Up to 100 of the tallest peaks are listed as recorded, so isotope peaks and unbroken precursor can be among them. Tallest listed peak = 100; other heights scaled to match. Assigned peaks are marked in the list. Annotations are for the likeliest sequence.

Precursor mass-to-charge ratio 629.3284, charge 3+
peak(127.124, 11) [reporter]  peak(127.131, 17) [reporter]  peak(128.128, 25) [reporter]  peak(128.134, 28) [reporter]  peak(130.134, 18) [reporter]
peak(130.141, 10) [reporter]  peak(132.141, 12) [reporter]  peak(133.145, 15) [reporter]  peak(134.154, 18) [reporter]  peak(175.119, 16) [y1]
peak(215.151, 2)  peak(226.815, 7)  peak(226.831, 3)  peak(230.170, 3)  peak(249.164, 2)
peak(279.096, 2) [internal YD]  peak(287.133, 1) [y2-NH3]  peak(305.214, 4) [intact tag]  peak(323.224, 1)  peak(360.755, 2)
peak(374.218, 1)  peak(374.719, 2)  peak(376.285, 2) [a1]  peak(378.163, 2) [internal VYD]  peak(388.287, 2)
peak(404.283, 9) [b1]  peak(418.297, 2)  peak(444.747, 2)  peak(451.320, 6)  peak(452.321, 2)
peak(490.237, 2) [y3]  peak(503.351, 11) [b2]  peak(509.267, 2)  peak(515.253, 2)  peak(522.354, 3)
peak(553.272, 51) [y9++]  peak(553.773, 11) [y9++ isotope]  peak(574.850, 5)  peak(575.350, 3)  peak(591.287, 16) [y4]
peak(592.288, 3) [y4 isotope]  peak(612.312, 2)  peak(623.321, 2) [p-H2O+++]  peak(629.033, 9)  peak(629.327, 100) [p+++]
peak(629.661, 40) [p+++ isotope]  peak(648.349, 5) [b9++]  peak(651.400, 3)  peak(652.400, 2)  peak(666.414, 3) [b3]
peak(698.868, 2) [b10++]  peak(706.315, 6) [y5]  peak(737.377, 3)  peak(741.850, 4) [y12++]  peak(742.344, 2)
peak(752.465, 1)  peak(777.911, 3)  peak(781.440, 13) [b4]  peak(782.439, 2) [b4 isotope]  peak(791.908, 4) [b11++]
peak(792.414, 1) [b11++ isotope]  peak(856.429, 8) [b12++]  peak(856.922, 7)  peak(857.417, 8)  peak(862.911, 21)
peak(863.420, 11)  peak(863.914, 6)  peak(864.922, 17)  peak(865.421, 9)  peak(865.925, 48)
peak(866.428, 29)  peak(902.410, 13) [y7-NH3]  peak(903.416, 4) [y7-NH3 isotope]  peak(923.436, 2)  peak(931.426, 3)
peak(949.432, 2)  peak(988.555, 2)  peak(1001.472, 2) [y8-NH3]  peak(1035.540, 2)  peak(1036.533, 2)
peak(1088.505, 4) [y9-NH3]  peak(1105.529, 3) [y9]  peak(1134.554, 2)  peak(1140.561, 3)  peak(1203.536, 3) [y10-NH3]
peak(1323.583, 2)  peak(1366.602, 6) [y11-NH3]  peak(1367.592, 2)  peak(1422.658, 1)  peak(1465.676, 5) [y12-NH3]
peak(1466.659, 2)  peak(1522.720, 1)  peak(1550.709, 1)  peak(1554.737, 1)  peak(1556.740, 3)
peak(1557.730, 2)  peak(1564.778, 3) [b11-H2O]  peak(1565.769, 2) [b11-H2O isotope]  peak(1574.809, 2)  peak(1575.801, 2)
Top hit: [+304.2071]-VVYDSVGRDTWER
ID confidence: 0.99
Lower-ranked matches: none in contention
Molecular formula: C77[13C]7H129N21[15N]2O26 | Error: -1.1 ppm | Share of listed intensity explained: 66% | Bond coverage: 9 of 12 | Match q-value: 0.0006 | Precursor neutral mass: 1884.963 Da | Residues whose order the peaks leave open: S5-R8

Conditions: Proteolytic enzyme: trypsin. MS instrument: Orbitrap Fusion Lumos.